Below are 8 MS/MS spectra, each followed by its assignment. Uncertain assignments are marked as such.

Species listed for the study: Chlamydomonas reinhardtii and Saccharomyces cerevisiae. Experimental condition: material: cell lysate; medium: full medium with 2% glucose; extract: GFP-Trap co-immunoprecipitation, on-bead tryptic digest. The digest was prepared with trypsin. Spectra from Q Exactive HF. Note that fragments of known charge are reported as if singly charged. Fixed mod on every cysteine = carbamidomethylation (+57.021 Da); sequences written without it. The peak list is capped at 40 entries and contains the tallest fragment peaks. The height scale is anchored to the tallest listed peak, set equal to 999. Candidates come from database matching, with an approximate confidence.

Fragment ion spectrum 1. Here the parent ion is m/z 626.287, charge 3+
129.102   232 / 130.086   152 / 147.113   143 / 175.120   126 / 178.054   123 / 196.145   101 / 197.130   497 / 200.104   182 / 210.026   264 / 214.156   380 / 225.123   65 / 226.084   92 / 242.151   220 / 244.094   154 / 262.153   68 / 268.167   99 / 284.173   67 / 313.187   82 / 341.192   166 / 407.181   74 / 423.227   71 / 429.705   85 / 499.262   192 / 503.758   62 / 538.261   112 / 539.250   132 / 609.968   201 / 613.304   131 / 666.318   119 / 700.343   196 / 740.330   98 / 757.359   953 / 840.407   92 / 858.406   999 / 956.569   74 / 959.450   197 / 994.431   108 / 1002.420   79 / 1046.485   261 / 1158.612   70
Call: QLAQDQM[Oxidation]STTGSNSAGHK - 0.99
Annotation:
129.102   232 <y1-H2O> / 130.086   152 <y1-NH3> / 147.113   143 <y1> / 175.120   126 <unknown> / 178.054   123 <unknown> / 196.145   101 <unknown> / 197.130   497 <unknown> / 200.104   182 <int AQ> / 210.026   264 <unknown> / 214.156   380 <a2> / 225.123   65 <b2-NH3> / 226.084   92 <unknown> / 242.151   220 <b2> / 244.094   154 <int QD> / 262.153   68 <unknown> / 268.167   99 <unknown> / 284.173   67 <y2> / 313.187   82 <b3> / 341.192   166 <y3> / 407.181   74 <unknown> / 423.227   71 <b4-H2O> / 429.705   85 <y9 2+> / 499.262   192 <y5> / 503.758   62 <unknown> / 538.261   112 <b5-H2O> / 539.250   132 <b5-NH3> / 609.968   201 <unknown> / 613.304   131 <y6> / 666.318   119 <b6-H2O> / 700.343   196 <y7> / 740.330   98 <y8-NH3> / 757.359   953 <y8> / 840.407   92 <y9-H2O> / 858.406   999 <y9> / 956.569   74 <unknown> / 959.450   197 <y10> / 994.431   108 <unknown> / 1002.420   79 <b9-NH3> / 1046.485   261 <y11> / 1158.612   70 <unknown>

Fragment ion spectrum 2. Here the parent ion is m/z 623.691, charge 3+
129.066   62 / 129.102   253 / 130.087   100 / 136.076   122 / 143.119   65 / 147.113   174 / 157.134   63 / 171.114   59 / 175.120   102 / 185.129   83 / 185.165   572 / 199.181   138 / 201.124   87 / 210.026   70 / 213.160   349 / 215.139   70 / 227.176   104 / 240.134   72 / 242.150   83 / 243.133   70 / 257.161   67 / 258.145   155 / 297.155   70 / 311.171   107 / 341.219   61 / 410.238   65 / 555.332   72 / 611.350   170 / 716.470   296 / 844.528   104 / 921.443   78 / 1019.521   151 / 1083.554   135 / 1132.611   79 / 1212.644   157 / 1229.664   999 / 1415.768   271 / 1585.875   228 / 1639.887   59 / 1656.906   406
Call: VLAGISVPPRENLTFQK - 0.90
Annotation:
129.066   62 <int AG> / 129.102   253 <y1-H2O> / 130.087   100 <y1-NH3> / 136.076   122 <unknown> / 143.119   65 <int GI-CO> / 147.113   174 <y1> / 157.134   63 <int LA-CO> / 171.114   59 <int GI> / 175.120   102 <unknown> / 185.129   83 <int LA> / 185.165   572 <a2> / 199.181   138 <unknown> / 201.124   87 <int IS> / 210.026   70 <unknown> / 213.160   349 <b2> / 215.139   70 <int LT> / 227.176   104 <unknown> / 240.134   72 <unknown> / 242.150   83 <int LAG> / 243.133   70 <unknown> / 257.161   67 <y2-H2O> / 258.145   155 <y2-NH3> / 297.155   70 <unknown> / 311.171   107 <unknown> / 341.219   61 <b4> / 410.238   65 <unknown> / 555.332   72 <unknown> / 611.350   170 <unknown> / 716.470   296 <unknown> / 844.528   104 <unknown> / 921.443   78 <unknown> / 1019.521   151 <unknown> / 1083.554   135 <unknown> / 1132.611   79 <y9> / 1212.644   157 <y10-NH3> / 1229.664   999 <y10> / 1415.768   271 <y12> / 1585.875   228 <y14> / 1639.887   59 <y15-NH3> / 1656.906   406 <y15>

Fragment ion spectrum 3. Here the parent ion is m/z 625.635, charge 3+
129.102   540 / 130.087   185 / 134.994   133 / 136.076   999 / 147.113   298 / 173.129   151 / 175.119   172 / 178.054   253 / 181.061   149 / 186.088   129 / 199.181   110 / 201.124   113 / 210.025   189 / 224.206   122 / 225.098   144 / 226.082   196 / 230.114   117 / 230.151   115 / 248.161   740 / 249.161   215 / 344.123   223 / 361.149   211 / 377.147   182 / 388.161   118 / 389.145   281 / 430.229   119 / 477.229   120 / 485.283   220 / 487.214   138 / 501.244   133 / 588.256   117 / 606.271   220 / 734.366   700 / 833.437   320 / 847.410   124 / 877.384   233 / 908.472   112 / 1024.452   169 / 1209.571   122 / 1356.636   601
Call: QNYLFDNFVKENDTK - 0.99
Annotation:
129.102   540 <y1-H2O> / 130.087   185 <y1-NH3> / 134.994   133 <unknown> / 136.076   999 <immonium Y> / 147.113   298 <y1> / 173.129   151 <unknown> / 175.119   172 <unknown> / 178.054   253 <unknown> / 181.061   149 <unknown> / 186.088   129 <unknown> / 199.181   110 <unknown> / 201.124   113 <unknown> / 210.025   189 <unknown> / 224.206   122 <unknown> / 225.098   144 <b2-H2O> / 226.082   196 <b2-NH3> / 230.114   117 <y4-H2O 2+> / 230.151   115 <y2-H2O> / 248.161   740 <y2> / 249.161   215 <unknown> / 344.123   223 <unknown> / 361.149   211 <unknown> / 377.147   182 <int FDN> / 388.161   118 <b3-H2O> / 389.145   281 <b3-NH3> / 430.229   119 <unknown> / 477.229   120 <y4> / 485.283   220 <unknown> / 487.214   138 <int KEND> / 501.244   133 <b4-H2O> / 588.256   117 <y5-H2O> / 606.271   220 <y5> / 734.366   700 <y6> / 833.437   320 <y7> / 847.410   124 <unknown> / 877.384   233 <b7-H2O> / 908.472   112 <unknown> / 1024.452   169 <b8-H2O> / 1209.571   122 <y10> / 1356.636   601 <y11>

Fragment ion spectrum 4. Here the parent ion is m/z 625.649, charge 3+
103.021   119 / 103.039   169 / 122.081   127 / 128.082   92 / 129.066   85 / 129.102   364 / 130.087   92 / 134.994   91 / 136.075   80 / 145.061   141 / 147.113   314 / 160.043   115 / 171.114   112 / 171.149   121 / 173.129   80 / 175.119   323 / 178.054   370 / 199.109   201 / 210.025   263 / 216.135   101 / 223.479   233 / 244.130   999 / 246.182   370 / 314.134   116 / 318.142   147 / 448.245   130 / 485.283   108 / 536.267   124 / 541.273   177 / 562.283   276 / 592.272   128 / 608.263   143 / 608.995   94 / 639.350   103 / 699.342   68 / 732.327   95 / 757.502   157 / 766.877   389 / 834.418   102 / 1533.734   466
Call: SGVVPTDEQKEEKSDVK - 0.90
Annotation:
103.021   119 <unknown> / 103.039   169 <unknown> / 122.081   127 <unknown> / 128.082   92 <unknown> / 129.066   85 <unknown> / 129.102   364 <y1-H2O> / 130.087   92 <y1-NH3> / 134.994   91 <unknown> / 136.075   80 <unknown> / 145.061   141 <b2> / 147.113   314 <y1> / 160.043   115 <unknown> / 171.114   112 <unknown> / 171.149   121 <unknown> / 173.129   80 <unknown> / 175.119   323 <unknown> / 178.054   370 <unknown> / 199.109   201 <unknown> / 210.025   263 <unknown> / 216.135   101 <a3> / 223.479   233 <unknown> / 244.130   999 <b3> / 246.182   370 <y2> / 314.134   116 <int PTD> / 318.142   147 <unknown> / 448.245   130 <y4> / 485.283   108 <unknown> / 536.267   124 <unknown> / 541.273   177 <unknown> / 562.283   276 <unknown> / 592.272   128 <unknown> / 608.263   143 <unknown> / 608.995   94 <unknown> / 639.350   103 <unknown> / 699.342   68 <unknown> / 732.327   95 <unknown> / 757.502   157 <unknown> / 766.877   389 <y13 2+> / 834.418   102 <y7> / 1533.734   466 <unknown>

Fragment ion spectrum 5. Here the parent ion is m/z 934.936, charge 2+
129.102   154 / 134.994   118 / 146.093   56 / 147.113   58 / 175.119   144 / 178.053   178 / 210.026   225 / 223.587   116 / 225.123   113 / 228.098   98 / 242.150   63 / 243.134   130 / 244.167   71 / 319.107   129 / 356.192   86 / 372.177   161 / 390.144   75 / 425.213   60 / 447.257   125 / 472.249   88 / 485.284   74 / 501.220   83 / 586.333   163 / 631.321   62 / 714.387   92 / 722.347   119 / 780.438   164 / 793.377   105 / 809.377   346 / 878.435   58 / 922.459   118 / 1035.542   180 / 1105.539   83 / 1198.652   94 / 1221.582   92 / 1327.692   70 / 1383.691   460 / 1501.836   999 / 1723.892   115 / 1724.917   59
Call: [Acetyl]-SLEEFDEVKYDHSTK - 0.90
Annotation:
129.102   154 <y1-H2O> / 134.994   118 <unknown> / 146.093   56 <unknown> / 147.113   58 <y1> / 175.119   144 <unknown> / 178.053   178 <unknown> / 210.026   225 <unknown> / 223.587   116 <unknown> / 225.123   113 <b2-H2O> / 228.098   98 <unknown> / 242.150   63 <unknown> / 243.134   130 <b2> / 244.167   71 <unknown> / 319.107   129 <unknown> / 356.192   86 <unknown> / 372.177   161 <b3> / 390.144   75 <unknown> / 425.213   60 <unknown> / 447.257   125 <unknown> / 472.249   88 <y4> / 485.284   74 <unknown> / 501.220   83 <b4> / 586.333   163 <unknown> / 631.321   62 <unknown> / 714.387   92 <unknown> / 722.347   119 <unknown> / 780.438   164 <unknown> / 793.377   105 <unknown> / 809.377   346 <unknown> / 878.435   58 <y7> / 922.459   118 <unknown> / 1035.542   180 <unknown> / 1105.539   83 <unknown> / 1198.652   94 <unknown> / 1221.582   92 <y10> / 1327.692   70 <unknown> / 1383.691   460 <unknown> / 1501.836   999 <unknown> / 1723.892   115 <unknown> / 1724.917   59 <unknown>

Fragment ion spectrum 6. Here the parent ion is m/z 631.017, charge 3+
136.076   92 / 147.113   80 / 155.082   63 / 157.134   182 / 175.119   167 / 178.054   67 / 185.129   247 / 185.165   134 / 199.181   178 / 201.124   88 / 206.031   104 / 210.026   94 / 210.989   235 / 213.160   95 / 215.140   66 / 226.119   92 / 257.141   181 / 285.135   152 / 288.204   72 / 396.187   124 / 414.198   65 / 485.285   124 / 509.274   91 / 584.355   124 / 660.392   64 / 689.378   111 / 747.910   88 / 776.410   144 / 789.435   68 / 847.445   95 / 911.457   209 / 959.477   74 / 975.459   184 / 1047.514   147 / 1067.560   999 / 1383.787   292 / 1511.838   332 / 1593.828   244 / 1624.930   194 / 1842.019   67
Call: AILPGASTIPASNNPSKPR - 0.90
Annotation:
136.076   92 <unknown> / 147.113   80 <unknown> / 155.082   63 <unknown> / 157.134   182 <a2> / 175.119   167 <y1> / 178.054   67 <unknown> / 185.129   247 <b2> / 185.165   134 <unknown> / 199.181   178 <unknown> / 201.124   88 <unknown> / 206.031   104 <unknown> / 210.026   94 <unknown> / 210.989   235 <unknown> / 213.160   95 <unknown> / 215.140   66 <unknown> / 226.119   92 <int PGA> / 257.141   181 <unknown> / 285.135   152 <unknown> / 288.204   72 <unknown> / 396.187   124 <unknown> / 414.198   65 <int PGAST> / 485.285   124 <unknown> / 509.274   91 <unknown> / 584.355   124 <y5> / 660.392   64 <unknown> / 689.378   111 <unknown> / 747.910   88 <unknown> / 776.410   144 <unknown> / 789.435   68 <unknown> / 847.445   95 <unknown> / 911.457   209 <unknown> / 959.477   74 <unknown> / 975.459   184 <unknown> / 1047.514   147 <unknown> / 1067.560   999 <y10> / 1383.787   292 <unknown> / 1511.838   332 <unknown> / 1593.828   244 <y16> / 1624.930   194 <unknown> / 1842.019   67 <unknown>

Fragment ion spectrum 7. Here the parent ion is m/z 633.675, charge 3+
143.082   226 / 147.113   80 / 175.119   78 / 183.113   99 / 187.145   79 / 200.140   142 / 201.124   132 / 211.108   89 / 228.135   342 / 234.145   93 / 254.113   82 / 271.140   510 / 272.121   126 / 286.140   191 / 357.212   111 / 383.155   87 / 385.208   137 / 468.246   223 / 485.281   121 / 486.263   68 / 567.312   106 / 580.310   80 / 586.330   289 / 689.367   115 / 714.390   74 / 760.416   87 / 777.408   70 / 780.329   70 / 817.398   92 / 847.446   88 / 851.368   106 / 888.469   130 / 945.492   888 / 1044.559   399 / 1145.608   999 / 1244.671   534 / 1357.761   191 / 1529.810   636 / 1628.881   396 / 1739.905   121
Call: SKPGVTERFELFIYGR - 0.90
Annotation:
143.082   226 <unknown> / 147.113   80 <unknown> / 175.119   78 <y1> / 183.113   99 <unknown> / 187.145   79 <unknown> / 200.140   142 <unknown> / 201.124   132 <unknown> / 211.108   89 <unknown> / 228.135   342 <unknown> / 234.145   93 <unknown> / 254.113   82 <unknown> / 271.140   510 <unknown> / 272.121   126 <unknown> / 286.140   191 <unknown> / 357.212   111 <unknown> / 383.155   87 <unknown> / 385.208   137 <unknown> / 468.246   223 <unknown> / 485.281   121 <unknown> / 486.263   68 <unknown> / 567.312   106 <unknown> / 580.310   80 <unknown> / 586.330   289 <unknown> / 689.367   115 <unknown> / 714.390   74 <unknown> / 760.416   87 <unknown> / 777.408   70 <unknown> / 780.329   70 <unknown> / 817.398   92 <unknown> / 847.446   88 <unknown> / 851.368   106 <unknown> / 888.469   130 <unknown> / 945.492   888 <unknown> / 1044.559   399 <y8> / 1145.608   999 <unknown> / 1244.671   534 <b11> / 1357.761   191 <unknown> / 1529.810   636 <y12> / 1628.881   396 <unknown> / 1739.905   121 <unknown>

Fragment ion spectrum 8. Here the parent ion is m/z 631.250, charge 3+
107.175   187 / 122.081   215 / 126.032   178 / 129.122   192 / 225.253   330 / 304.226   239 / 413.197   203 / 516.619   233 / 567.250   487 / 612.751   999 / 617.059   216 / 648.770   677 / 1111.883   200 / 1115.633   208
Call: CLAHAGFCYSETCCR - 0.60
Annotation:
107.175   187 <unknown> / 122.081   215 <unknown> / 126.032   178 <unknown> / 129.122   192 <unknown> / 225.253   330 <unknown> / 304.226   239 <unknown> / 413.197   203 <unknown> / 516.619   233 <unknown> / 567.250   487 <unknown> / 612.751   999 <unknown> / 617.059   216 <unknown> / 648.770   677 <b11 2+> / 1111.883   200 <unknown> / 1115.633   208 <unknown>